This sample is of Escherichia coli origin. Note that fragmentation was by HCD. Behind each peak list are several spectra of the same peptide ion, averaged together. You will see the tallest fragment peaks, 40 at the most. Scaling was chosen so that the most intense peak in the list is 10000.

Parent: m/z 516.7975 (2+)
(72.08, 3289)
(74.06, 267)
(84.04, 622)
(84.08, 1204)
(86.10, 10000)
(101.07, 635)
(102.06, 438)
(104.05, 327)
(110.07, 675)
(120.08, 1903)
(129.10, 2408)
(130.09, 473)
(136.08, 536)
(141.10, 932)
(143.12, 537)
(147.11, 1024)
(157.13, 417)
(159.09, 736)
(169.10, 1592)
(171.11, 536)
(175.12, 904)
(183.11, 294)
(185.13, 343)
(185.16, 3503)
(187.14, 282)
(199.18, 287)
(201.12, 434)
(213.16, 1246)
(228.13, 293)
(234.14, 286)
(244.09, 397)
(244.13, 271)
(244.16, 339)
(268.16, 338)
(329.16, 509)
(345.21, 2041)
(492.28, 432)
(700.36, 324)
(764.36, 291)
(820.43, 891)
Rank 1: IVAAWFPTK 99%
PTMs: none; Monoisotopic mass: 1031.5804 Da; Bonds covered: 4 of 8; Organism: Escherichia coli
Peak assignments:
147.11,y1
345.21,y3
492.28,y4
820.43,y7
213.16,b2
129.10,y1-H2O
130.09,y1-NH3
185.16,a2
143.12,int(VA-CO)
171.11,int(VA)
329.16,int(AAW)
72.08,imm(V)
74.06,imm(T)
84.08,imm(K-NH3)
86.10,imm(L/I)
120.08,imm(F)
159.09,imm(W)